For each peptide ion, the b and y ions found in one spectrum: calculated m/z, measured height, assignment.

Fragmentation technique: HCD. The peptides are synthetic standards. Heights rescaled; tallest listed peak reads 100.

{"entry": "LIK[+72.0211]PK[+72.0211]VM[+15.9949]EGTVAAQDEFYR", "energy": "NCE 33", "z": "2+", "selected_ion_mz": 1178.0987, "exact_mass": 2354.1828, "ions": [[175.119,42,"y1"],[227.175,25,"b2"],[338.182,17,"y2"],[427.292,67,"b3"],[485.251,19,"y3"],[614.293,58,"y4"],[729.320,22,"y5"],[857.379,21,"y6"],[928.416,48,"y7"],[964.957,64,"y16++"],[999.453,84,"y8"],[1098.521,47,"y9"],[1199.569,21,"y10"],[1256.591,100,"y11"],[1385.633,55,"y12"],[1532.669,40,"y13"],[1631.737,25,"y14"],[1928.906,38,"y16"]]}

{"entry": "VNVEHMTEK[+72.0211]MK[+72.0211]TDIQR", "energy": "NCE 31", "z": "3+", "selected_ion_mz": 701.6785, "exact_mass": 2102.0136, "ions": [[175.119,65,"y1"],[214.119,32,"b2"],[303.178,24,"y2"],[313.187,8,"b3"],[416.262,45,"y3"],[416.730,18,"y6++"],[442.230,2,"b4"],[531.289,34,"y4"],[570.771,8,"b9++"],[579.289,5,"b5"],[582.308,12,"y8++"],[632.336,100,"y5"],[710.329,17,"b6"],[762.873,2,"y11++"],[811.377,8,"b7"],[831.403,1,"y12++"],[832.452,64,"y6"],[895.924,5,"y13++"],[900.929,3,"b14++"],[940.419,22,"b8"],[945.458,13,"y14++"],[963.493,44,"y7"],[1140.535,28,"b9"],[1163.609,8,"y8"],[1271.576,17,"b10"],[1292.651,1,"y9"],[1393.699,2,"y10"],[1524.740,2,"y11"],[1687.767,3,"b13"]]}

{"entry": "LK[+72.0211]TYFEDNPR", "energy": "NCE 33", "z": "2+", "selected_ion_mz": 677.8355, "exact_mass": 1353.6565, "ions": [[175.119,18,"y1"],[272.172,9,"y2"],[314.207,23,"b2"],[386.215,19,"y3"],[415.255,9,"b3"],[501.242,9,"y4"],[621.293,1,"y9++"],[630.284,10,"y5"],[777.353,26,"y6"],[940.416,37,"y7"],[1041.464,100,"y8"],[1241.580,4,"y9"]]}

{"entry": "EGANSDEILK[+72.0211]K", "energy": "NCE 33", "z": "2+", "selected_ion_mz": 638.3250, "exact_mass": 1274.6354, "ions": [[147.113,100,"y1"],[187.071,16,"b2"],[258.108,20,"b3"],[347.229,8,"y2"],[459.183,20,"b5"],[574.210,15,"b6"],[703.253,21,"b7"],[816.337,21,"b8"]]}

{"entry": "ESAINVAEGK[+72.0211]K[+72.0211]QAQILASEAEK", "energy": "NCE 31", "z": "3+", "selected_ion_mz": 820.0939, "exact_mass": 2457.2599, "ions": [[147.113,19,"y1"],[217.082,13,"b2"],[276.155,18,"y2"],[288.119,63,"b3"],[347.193,30,"y3"],[401.203,32,"b4"],[494.769,2,"y9++"],[515.246,17,"b5"],[530.288,20,"y10++"],[536.269,7,"b10++"],[563.267,50,"y5"],[594.317,2,"y11++"],[614.314,32,"b6"],[634.304,67,"y6"],[694.375,28,"y12++"],[700.357,5,"b12++"],[735.875,1,"b13++"],[747.388,100,"y7"],[799.905,2,"b14++"],[814.394,11,"b8"],[856.447,5,"b15++"],[860.472,73,"y8"],[887.465,2,"y15++"],[922.984,6,"y16++"],[972.518,15,"y17++"],[988.531,54,"y9"],[1029.539,1,"y18++"],[1056.545,1,"b19++"],[1059.568,59,"y10"],[1071.532,8,"b10"],[1187.627,28,"y11"],[1271.648,3,"b11"],[1387.743,10,"y12"],[1399.706,1,"b12"],[1470.743,1,"b13"],[1598.802,1,"b14"],[1644.880,2,"y14"],[1773.923,2,"y15"],[1844.960,1,"y16"]]}

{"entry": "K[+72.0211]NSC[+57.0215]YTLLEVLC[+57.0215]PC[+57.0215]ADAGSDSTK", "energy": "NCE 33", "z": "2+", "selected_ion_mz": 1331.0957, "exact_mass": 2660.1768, "ions": [[450.219,97,"y4"],[537.251,100,"y5"],[665.310,72,"y7"]]}

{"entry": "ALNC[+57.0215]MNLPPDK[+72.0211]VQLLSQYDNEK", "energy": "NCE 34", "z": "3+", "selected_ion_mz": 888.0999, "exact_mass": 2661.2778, "ions": [[147.113,24,"y1"],[185.128,11,"b2"],[276.155,8,"y2"],[299.171,12,"b3"],[390.198,35,"y3"],[505.225,34,"y4"],[668.289,50,"y5"],[796.347,14,"y6"],[883.379,100,"y7"],[923.465,54,"y15++"],[996.463,68,"y8"],[1109.547,53,"y9"],[1237.606,22,"y10"],[1336.674,27,"y11"]]}